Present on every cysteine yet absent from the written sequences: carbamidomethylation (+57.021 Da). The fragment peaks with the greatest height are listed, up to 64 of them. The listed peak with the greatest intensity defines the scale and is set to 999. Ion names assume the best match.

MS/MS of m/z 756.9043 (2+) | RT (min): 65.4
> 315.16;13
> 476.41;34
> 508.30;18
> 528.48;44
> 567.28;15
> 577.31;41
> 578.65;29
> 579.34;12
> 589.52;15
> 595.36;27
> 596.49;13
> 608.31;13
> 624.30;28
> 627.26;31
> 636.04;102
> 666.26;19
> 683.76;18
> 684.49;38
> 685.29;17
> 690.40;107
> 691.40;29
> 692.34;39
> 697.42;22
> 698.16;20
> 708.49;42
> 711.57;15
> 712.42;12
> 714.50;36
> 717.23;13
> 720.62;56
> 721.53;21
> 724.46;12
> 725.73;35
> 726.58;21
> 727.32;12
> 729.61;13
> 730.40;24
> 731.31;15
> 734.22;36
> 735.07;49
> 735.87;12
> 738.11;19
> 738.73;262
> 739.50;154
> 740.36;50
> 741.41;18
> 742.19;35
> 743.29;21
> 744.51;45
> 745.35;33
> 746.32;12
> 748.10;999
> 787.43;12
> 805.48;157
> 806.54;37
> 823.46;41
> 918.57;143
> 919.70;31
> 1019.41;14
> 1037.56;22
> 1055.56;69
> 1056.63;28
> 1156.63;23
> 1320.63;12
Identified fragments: y4 = 476.41; y7 = 805.48; y8 = 918.57; y9 = 1055.56; y9^2 = 528.48; y10 = 1156.63; y11^2 = 636.04; y12^2 = 692.34; b5 = 595.36; b6 = 708.49; b7 = 823.46; b5-H2O = 577.31; y6 or b6-H2O = 690.40; parent-H2O^2 = 748.10; b5 isotope = 596.49; y8 isotope = 919.70; y9 isotope = 1056.63
Peptide: EINTHLDTLSTLR
Estimated probability: 0.99
Mods: none | Chemical formula: C64H109N19O23 | Monoisotopic mass: 1511.7944 Da | Precursor error: -0.2 ppm | Matched intensity: 57% | From protein: Conserved oligomeric Golgi complex subunit 1 (COG1, P53079) | Protein positions: 265-277 | Species: Saccharomyces cerevisiae | Precursor neutral mass: 1511.794 Da

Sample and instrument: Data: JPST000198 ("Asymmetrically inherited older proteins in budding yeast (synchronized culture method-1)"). Species sampled: Saccharomyces cerevisiae. Sample details: material: daughter cells; treatment: alpha-factor synchronization; time: one cell cycle after G1 release; fraction: fraction 8. Digested with trypsin. Acquisition was done on LTQ Orbitrap. Fragments were measured at unit resolution, so match them within 0.5 m/z.